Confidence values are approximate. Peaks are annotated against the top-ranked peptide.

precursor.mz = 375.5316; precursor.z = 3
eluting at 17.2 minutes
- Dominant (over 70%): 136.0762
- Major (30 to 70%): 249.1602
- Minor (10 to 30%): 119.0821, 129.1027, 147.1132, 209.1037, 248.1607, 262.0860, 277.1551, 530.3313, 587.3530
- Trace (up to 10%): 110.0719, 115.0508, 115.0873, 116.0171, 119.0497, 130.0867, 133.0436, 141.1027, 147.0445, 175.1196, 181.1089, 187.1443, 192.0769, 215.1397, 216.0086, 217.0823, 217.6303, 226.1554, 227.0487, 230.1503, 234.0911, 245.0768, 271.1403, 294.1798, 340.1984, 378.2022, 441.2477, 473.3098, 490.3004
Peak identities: 136.0762 -> imm. Y, 249.1602 -> a2, 587.3530 -> y4, 129.1027 -> y1-H2O, 248.1607 -> y2, 262.0860 -> TC[+57.0215] internal, 277.1551 -> b2, 147.1132 -> y1, 133.0436 -> imm. C(cam), 130.0867 -> y1-NH3, 340.1984 -> PK[+114.0429] internal, 490.3004 -> y3, 187.1443 -> LT-CO internal, 234.0911 -> TC[+57.0215]-CO internal, 230.1503 -> y2-H2O, 294.1798 -> y4²⁺, 215.1397 -> LT internal, 441.2477 -> PK[+114.0429]T internal, 378.2022 -> b3
Potential peptides:
  YLTC[+57.0215]PK[+114.0429]TK: 99%
PTMs: carbamidomethylation on C4 and a diglycine remnant of ubiquitin on K6; Precursor mass error: +3.0 ppm; Intensity explained: 68%; Cleavages seen: 6 of 7; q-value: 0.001; Protein match: Plectin (PLEC, Q15149); Location: 4571-4578; Species: Homo sapiens; Observed mass: 1123.573 Da; Residues whose order the peaks leave open: Y1-L2

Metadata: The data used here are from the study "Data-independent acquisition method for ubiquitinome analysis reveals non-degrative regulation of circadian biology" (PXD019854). Sampled organism(s): Homo sapiens. Experimental condition: strain: U2OS; material: cells; treatment: MG132 (proteasome inhibitor); dose: 10 µM; time: 4 h; medium: DMEM with 10% fetal bovine serum; extract: diGly (K-ε-GG) antibody enrichment; fraction: pool P1. Cleavage enzyme: trypsin. The fragmentation method was HCD, and the measurements were made on Q Exactive.